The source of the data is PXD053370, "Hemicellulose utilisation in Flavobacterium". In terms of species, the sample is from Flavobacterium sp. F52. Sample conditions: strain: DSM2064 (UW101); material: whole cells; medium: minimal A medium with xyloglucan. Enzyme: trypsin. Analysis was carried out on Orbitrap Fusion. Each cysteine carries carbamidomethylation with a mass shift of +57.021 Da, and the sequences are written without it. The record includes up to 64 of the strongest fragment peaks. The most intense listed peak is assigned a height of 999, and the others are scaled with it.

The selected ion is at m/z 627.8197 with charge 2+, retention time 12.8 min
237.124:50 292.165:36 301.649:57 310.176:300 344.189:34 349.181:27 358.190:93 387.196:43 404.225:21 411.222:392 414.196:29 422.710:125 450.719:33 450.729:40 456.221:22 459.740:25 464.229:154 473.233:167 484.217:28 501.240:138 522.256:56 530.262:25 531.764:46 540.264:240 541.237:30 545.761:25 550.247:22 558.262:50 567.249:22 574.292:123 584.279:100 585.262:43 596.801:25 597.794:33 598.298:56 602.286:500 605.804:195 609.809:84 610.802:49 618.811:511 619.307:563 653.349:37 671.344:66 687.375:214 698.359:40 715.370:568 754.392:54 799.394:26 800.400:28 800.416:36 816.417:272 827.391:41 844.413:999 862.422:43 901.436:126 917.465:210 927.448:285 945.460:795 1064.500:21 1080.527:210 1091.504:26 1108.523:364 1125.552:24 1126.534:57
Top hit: RETNTIETYK - 70%; or RETNTLETYK - 25%
Neutral mass: 1253.625 Da
Fragment assignments for the leading candidate: 310.176 is y2+; 411.222 is y3+; 540.264 is y4+; 653.349 is y5+; 754.392 is y6+; 387.196 is b3+; 501.240 is b4+; 602.286 is b5+; 301.649 is b5++; 715.370 is b6+; 358.190 is b6++; 844.413 is b7+; 422.710 is b7++; 945.460 is b8+; 473.233 is b8++; 1108.523 is b9+; 292.165 is y2-H2O+; 522.256 is y4-H2O+; 484.217 is b4-NH3+; 584.279 is b5-H2O+; 585.262 is b5-NH3+; 349.181 is b6-H2O++; 827.391 is b7-NH3+; 414.196 is b7-NH3++; 927.448 is b8-H2O+; 464.229 is b8-H2O++; 1091.504 is b9-NH3+; 545.761 is b9-H2O++; 574.292 is a5+; 687.375 is a6+; 816.417 is a7+; 917.465 is a8+; 1080.527 is a9+; 618.811 is prec-H2O++; 619.307 is prec-NH3++